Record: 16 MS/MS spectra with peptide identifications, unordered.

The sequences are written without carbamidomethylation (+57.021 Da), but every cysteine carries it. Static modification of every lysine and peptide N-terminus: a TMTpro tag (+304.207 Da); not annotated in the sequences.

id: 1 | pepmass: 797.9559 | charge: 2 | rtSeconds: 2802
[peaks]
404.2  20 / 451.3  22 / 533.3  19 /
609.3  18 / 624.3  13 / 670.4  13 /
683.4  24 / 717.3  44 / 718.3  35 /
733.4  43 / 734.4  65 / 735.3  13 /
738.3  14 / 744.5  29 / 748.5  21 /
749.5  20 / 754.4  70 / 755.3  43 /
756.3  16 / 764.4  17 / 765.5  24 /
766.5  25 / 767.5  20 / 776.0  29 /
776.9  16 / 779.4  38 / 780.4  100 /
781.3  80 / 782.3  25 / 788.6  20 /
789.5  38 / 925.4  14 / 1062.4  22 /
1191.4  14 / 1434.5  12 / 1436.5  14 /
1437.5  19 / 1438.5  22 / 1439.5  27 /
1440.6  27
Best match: VEHTNTGTK (confidence 90%)
Precursor mass error: +0.1 ppm | Bonds covered: 5 of 8 | Source protein: Glycogen phosphorylase, liver form (PYGL, P06737) | Order not shown by the fragments: T4-T6, G7-T8
Peak assignments:
y1: 451.3
y3: 609.3
y6: 925.4
y7: 1062.4
y8: 1191.4
b1: 404.2
b2: 533.3
b3: 670.4

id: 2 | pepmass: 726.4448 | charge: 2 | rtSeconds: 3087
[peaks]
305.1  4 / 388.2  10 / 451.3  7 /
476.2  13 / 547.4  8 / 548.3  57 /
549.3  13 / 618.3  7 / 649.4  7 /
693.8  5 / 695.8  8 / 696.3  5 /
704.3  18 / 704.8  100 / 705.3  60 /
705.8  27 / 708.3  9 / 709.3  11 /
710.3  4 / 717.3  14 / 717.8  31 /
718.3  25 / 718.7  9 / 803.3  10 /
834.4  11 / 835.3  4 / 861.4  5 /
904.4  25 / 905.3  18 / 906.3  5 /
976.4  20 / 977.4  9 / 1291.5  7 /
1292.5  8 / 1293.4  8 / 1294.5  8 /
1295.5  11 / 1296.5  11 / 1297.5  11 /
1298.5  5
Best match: AGESVRPK (confidence 95%)
Precursor mass error: -0.2 ppm | Bonds covered: 4 of 7 | Source protein: Hydrocephalus-inducing protein homolog (HYDIN, Q4G0P3) | Order not shown by the fragments: A1-S4
Peak assignments:
y1: 451.3
y2: 548.3
y3: 704.3
y4: 803.3
b4: 649.4
b6: 904.4
prec-H2O(2+): 717.8
prec-NH3(2+): 718.3
y2 M+1: 549.3
b6 M+1: 905.3

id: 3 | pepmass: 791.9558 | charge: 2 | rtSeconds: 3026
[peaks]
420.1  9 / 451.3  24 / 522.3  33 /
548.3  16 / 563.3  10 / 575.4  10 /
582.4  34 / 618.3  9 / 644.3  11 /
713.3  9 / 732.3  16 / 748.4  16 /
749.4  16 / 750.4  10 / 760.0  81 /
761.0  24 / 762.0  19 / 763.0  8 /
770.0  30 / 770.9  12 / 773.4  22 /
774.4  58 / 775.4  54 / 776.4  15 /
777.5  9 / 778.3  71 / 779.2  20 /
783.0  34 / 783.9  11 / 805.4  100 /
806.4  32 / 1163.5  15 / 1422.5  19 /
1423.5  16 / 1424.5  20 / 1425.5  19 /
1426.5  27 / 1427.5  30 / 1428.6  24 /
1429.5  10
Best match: SSPSDTRPK (confidence 90%)
Precursor mass error: -0.1 ppm | Bonds covered: 1 of 8 | Source protein: PHD finger protein 6 (PHF6, Q8IWS0) | Order not shown by the fragments: S1-D5, T6-K9
Peak assignments:
y4: 805.4
b5: 778.3
y1 or a2: 451.3
y2 or a3: 548.3
prec-H2O(2+): 783.0
b5 M+1: 779.2
y4 M+1: 806.4

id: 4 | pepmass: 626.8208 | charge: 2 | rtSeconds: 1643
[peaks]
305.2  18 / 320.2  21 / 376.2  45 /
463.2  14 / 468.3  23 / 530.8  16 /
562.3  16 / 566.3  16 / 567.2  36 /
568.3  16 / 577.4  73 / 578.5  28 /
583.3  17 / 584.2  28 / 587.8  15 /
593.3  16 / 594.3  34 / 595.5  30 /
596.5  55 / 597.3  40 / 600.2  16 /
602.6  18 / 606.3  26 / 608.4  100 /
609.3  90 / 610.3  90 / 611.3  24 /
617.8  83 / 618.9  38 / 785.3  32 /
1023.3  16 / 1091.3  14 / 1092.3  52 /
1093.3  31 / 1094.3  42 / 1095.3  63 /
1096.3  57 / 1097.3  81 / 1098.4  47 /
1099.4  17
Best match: YGQHGSGSR (confidence 90%)
Precursor mass error: -0.8 ppm | Bonds covered: 3 of 8 | Source protein: Hornerin (HRNR, Q86YZ3) | Order not shown by the fragments: G2-Q3, G5-R9
Peak assignments:
y5: 463.2
y6: 600.2
y8: 785.3
b1: 468.3
y6-NH3: 583.3
prec-H2O(2+): 617.8

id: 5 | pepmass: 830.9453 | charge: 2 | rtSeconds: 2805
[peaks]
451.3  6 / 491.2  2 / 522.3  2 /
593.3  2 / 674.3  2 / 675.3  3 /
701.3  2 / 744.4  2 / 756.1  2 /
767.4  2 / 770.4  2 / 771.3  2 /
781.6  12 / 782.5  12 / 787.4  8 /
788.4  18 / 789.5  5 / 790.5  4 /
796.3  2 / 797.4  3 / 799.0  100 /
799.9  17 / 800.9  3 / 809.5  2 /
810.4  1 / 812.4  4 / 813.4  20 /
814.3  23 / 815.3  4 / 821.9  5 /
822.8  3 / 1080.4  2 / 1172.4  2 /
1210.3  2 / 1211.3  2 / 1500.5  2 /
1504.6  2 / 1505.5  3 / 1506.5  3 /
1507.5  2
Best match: M[Oxidation]ENGQSTAAK (confidence 90%)
Precursor mass error: +0.8 ppm | Bonds covered: 4 of 9 | Source protein: Poly(U)-binding-splicing factor PUF60 (PUF60, Q9UHX1) | Order not shown by the fragments: M1-Q5, S6-T7
Peak assignments:
y1: 451.3
y2: 522.3
y3: 593.3
y5: 781.6
b9: 1210.3
prec-H2O(2+): 821.9
b9 M+1: 1211.3

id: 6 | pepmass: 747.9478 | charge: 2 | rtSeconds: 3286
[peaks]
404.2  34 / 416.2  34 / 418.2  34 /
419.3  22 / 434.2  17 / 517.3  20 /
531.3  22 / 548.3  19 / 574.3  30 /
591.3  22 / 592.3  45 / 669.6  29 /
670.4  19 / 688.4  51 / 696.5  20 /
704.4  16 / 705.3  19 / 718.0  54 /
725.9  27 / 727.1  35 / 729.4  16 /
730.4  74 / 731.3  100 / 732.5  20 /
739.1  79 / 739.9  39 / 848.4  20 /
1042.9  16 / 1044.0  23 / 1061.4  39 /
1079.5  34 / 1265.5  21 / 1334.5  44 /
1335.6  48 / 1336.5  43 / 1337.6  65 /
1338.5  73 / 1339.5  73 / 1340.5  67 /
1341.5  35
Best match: ENVKPSGR (confidence 90%)
Precursor mass error: -0.0 ppm | Bonds covered: 4 of 7 | Source protein: THO complex subunit 2 (THOC2, Q8NI27) | Order not shown by the fragments: P5-R8
Peak assignments:
y4: 416.2
y5: 848.4
y7: 1061.4
b1: 434.2
b2: 548.3
b4: 1079.5
y7(2+) or b2-NH3: 531.3
prec-H2O(2+): 739.1

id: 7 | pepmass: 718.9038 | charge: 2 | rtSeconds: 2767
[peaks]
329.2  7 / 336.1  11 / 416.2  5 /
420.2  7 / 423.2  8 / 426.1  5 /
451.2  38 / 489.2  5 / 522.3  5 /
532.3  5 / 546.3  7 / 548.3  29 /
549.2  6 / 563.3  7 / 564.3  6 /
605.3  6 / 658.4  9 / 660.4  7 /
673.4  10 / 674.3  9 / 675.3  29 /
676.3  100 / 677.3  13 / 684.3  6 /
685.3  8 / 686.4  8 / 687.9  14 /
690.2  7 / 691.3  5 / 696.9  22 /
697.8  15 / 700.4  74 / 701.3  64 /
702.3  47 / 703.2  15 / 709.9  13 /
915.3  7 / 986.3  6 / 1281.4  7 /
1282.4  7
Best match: DQTHEAK (confidence 90%)
Precursor mass error: +1.0 ppm | Bonds covered: 4 of 6 | Source protein: THO complex subunit 5 (THOC5, Q13769) | Order not shown by the fragments: T3-E5
Peak assignments:
y1: 451.2
y2: 522.3
b1: 420.2
b2: 548.3
b5: 915.3
b6: 986.3
prec-H2O(2+): 709.9
b2 M+1: 549.2

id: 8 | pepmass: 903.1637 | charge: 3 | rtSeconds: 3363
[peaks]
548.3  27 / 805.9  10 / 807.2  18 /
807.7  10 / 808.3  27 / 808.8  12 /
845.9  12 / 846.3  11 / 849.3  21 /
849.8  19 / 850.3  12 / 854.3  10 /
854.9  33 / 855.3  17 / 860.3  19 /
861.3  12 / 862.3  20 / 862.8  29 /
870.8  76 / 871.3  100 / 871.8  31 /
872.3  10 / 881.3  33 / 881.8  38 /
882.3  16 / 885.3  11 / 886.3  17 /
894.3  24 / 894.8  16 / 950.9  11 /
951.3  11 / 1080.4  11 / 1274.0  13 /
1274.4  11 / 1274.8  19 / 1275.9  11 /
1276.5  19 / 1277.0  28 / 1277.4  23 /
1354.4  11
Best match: EEEDKDDEEKPK (confidence 90%)
Precursor mass error: -0.5 ppm | Bonds covered: 2 of 11 | Order not shown by the fragments: E1-D4, K5-K10, P11-K12
Peak assignments:
y2: 548.3
y8(2+): 951.3
b4: 807.2

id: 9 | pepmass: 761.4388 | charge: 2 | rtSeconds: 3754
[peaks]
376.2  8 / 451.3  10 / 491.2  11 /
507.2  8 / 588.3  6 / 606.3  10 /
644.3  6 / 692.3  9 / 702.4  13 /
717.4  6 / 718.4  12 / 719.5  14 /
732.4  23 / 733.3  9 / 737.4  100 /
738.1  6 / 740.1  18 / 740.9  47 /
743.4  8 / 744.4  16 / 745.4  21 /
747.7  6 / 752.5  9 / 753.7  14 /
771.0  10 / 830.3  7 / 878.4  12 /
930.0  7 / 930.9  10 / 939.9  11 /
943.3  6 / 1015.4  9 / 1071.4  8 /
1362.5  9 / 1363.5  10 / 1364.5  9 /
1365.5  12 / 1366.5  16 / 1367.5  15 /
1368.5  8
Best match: AMHGELQK (confidence 90%)
Precursor mass error: +0.0 ppm | Bonds covered: 6 of 7 | Source protein: DNA-dependent protein kinase catalytic subunit (PRKDC, P78527) | Order not shown by the fragments: G4-E5
Peak assignments:
y1: 451.3
y3: 692.3
y5: 878.4
y6: 1015.4
b1: 376.2
b2: 507.2
b3: 644.3
b5: 830.3
b6: 943.3
b7: 1071.4
prec-H2O(2+): 752.5

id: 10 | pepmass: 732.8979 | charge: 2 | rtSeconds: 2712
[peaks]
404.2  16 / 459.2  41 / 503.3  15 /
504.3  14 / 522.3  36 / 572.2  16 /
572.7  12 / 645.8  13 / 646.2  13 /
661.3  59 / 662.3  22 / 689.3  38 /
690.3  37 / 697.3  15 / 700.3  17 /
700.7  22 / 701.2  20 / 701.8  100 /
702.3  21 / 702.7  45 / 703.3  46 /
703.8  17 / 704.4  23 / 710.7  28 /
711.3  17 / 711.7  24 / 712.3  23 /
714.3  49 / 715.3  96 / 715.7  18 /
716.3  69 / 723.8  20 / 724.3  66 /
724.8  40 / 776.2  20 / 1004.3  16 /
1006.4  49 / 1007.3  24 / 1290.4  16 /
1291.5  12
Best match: RVETSEHFR (confidence 90%)
Precursor mass error: +0.5 ppm | Bonds covered: 5 of 8 | Source protein: Lamina-associated polypeptide 2, isoforms beta/gamma (TMPO, P42167) | Order not shown by the fragments: V2-E3, T4-E6
Peak assignments:
y3: 459.2
y6: 776.2
y8: 1004.3
b3: 689.3
b6: 1006.4
b7(2+): 572.2
b8: 1290.4
b8(2+): 645.8
a3: 661.3
prec-H2O(2+): 723.8
prec-NH3(2+): 724.8
b6 M+1: 1007.3
b8 M+1: 1291.5

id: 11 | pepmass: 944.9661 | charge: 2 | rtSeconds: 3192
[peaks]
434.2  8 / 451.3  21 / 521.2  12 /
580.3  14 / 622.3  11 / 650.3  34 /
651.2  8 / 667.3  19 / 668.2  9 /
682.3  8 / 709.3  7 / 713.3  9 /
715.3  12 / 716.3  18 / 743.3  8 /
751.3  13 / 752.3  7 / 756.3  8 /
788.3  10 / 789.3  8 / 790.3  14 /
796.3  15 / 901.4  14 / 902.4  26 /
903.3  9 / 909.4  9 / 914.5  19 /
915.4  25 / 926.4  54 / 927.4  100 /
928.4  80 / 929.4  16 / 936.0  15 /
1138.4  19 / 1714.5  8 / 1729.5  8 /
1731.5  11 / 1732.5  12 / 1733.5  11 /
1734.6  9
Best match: GPYESGSGHSSGLGHR (confidence 90%)
Precursor mass error: +1.5 ppm | Bonds covered: 5 of 15 | Source protein: Hornerin (HRNR, Q86YZ3) | Order not shown by the fragments: G1-P2, S5-H9, S10-H15
Peak assignments:
y7: 713.3
y12: 1138.4
y14(2+): 716.3
b3: 622.3
b4: 751.3
b15: 1714.5
y5-H2O: 521.2
prec-H2O(2+): 936.0
b4 M+1: 752.3

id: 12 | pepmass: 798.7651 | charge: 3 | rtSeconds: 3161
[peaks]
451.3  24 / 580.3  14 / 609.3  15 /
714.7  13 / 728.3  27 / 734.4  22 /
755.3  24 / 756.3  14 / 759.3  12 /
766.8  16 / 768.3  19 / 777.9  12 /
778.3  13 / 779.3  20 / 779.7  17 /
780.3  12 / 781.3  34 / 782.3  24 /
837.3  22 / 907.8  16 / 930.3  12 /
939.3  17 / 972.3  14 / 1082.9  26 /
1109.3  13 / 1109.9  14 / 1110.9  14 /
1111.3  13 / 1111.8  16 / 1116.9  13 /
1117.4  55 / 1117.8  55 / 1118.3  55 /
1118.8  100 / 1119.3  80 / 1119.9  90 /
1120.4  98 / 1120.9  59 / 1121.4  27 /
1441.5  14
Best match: TESSTEGKEQEEK (confidence 90%)
Precursor mass error: -0.4 ppm | Bonds covered: 6 of 12 | Source protein: Matrin-3 (MATR3, P43243) | Order not shown by the fragments: T1-E2, S3-E6, G7-K8, Q10-E11
Peak assignments:
y1: 451.3
y2: 580.3
y4: 837.3
y7(2+): 728.3
y11(2+): 930.3
b6: 939.3
b8(2+): 714.7
b9(2+): 779.3
b11(2+): 907.8
b12(2+): 972.3

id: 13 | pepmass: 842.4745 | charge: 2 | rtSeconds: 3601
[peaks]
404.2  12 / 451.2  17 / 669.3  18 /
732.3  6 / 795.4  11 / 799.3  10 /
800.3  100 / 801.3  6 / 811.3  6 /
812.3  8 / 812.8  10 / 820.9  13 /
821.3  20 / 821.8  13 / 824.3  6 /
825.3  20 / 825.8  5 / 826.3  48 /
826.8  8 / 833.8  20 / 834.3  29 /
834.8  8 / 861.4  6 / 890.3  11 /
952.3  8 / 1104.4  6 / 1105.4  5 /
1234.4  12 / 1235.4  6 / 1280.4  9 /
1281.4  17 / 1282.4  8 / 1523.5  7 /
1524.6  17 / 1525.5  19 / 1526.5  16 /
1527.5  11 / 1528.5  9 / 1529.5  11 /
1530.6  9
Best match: VTQVENEEK (confidence 90%)
Precursor mass error: +0.5 ppm | Bonds covered: 5 of 8 | Source protein: Nuclear envelope integral membrane protein 1 (NEMP1, O14524) | Order not shown by the fragments: T2-V4, N6-E7
Peak assignments:
y1: 451.2
y5: 952.3
y8: 1280.4
b1: 404.2
b4: 732.3
b5: 861.4
b7: 1104.4

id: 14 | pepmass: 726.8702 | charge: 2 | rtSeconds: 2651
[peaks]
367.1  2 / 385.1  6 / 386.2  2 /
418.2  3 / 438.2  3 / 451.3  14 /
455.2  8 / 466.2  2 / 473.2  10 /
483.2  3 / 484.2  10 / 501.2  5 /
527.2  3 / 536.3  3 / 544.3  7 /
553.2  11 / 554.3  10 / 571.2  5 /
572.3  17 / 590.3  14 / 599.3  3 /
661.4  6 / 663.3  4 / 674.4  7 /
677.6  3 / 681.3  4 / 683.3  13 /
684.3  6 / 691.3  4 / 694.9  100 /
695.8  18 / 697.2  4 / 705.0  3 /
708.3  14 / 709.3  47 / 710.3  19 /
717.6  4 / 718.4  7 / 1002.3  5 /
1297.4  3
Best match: TM[Oxidation]SCSDK (confidence 90%)
Precursor mass error: +0.9 ppm | Bonds covered: 2 of 6 | Order not shown by the fragments: T1-M2, S3-D6
Peak assignments:
y1: 451.3
b2: 553.2
b6: 1002.3
b2-NH3: 536.3

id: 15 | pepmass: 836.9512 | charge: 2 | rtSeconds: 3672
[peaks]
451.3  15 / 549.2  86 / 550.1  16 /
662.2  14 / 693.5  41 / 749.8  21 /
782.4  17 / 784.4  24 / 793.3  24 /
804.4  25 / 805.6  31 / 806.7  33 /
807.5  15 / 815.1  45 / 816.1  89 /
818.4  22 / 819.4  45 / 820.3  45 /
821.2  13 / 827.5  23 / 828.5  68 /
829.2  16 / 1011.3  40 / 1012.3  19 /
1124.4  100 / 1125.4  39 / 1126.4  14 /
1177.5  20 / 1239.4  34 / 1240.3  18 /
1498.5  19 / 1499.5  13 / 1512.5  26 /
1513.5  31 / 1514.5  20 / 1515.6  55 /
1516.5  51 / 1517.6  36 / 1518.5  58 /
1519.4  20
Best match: EDITQSAQHALR (confidence 99%)
Precursor mass error: +0.8 ppm | Bonds covered: 7 of 11 | Source protein: Interleukin enhancer-binding factor 3 (ILF3, Q12906) | Order not shown by the fragments: T4-Q5, S6-Q8, H9-A10
Peak assignments:
y7: 782.4
y9: 1011.3
y10: 1124.4
y11: 1239.4
b2: 549.2
b3: 662.2
b8: 1177.5
b10(2+): 693.5
b11: 1498.5
b11(2+): 749.8
prec-H2O(2+): 827.5
b2 M+1: 550.1
y9 M+1: 1012.3
y10 M+1: 1125.4
y11 M+1: 1240.3
b11 M+1: 1499.5

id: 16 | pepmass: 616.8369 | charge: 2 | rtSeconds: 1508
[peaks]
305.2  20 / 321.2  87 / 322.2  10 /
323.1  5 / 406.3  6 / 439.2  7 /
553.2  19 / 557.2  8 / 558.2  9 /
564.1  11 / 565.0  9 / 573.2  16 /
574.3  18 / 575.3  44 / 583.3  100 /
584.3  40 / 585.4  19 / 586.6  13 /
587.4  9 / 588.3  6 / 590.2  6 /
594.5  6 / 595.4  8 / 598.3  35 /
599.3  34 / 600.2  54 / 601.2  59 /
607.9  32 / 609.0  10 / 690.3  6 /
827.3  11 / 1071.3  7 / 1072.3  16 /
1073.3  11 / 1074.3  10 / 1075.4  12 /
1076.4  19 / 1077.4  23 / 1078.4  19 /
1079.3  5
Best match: THSAQTGAR (confidence 90%)
Precursor mass error: -0.1 ppm | Bonds covered: 2 of 8 | Source protein: ATP-dependent RNA helicase DDX54 (DDX54, Q8TDD1) | Order not shown by the fragments: S3-R9
Peak assignments:
y7: 690.3
y8: 827.3
b1: 406.3
prec-H2O(2+): 607.9

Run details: Sample from Homo sapiens. Protein cleavage by trypsin. MS instrument: Orbitrap Fusion Lumos | fragmentation: CID. Fragments were measured at unit resolution, so match them within 0.5 m/z.